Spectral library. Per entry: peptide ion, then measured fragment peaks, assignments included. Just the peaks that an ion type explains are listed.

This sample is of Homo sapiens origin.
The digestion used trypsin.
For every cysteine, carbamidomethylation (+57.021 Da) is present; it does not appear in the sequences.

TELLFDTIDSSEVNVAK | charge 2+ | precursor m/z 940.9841
* 344.184 / 41 "b3"
* 530.337 / 20 "y5"
* 719.361 / 21 "b6"
* 746.406 / 27 "y7"
* 802.400 / 28 "b7-18"
* 820.413 / 22 "b7"
* 833.440 / 23 "y8"
* 948.458 / 100 "y9"
* 1162.590 / 20 "y11"
* 1277.641 / 28 "y12"
Reliability: firm, 99%